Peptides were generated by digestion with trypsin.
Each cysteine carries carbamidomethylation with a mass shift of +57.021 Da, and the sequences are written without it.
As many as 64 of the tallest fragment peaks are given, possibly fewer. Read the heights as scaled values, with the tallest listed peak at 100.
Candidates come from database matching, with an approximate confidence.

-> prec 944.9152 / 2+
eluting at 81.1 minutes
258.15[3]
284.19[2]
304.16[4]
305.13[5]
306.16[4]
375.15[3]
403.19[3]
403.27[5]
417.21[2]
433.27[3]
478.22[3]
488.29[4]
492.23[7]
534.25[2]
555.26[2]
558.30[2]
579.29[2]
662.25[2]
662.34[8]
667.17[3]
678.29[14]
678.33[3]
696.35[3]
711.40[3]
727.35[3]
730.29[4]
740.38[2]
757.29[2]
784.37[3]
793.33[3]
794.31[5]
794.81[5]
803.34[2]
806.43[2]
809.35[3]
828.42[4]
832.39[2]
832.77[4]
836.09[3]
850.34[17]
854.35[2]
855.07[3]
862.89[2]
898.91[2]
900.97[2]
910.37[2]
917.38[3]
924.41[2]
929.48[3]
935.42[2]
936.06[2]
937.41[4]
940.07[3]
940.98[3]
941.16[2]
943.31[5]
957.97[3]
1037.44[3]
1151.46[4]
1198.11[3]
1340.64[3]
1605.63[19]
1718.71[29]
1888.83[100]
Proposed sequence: VALFGSYDWGDGEWMR (confidence 99%)
Error: -4.9 ppm
Intensity explained: 58%
Bond coverage: 9 of 15
Measured neutral mass: 1887.816 Da
Fragment annotation: [(284.19, "b3"), (306.16, "y2"), (488.29, "b5"), (492.23, "y3"), (678.29, "y5"), (793.33, "y6"), (794.31, "y13-H2O²⁺"), (794.81, "y13-NH3²⁺"), (850.34, "y7"), (1151.46, "y9"), (1605.63, "y13"), (1718.71, "y14"), (1888.83, "precursor")]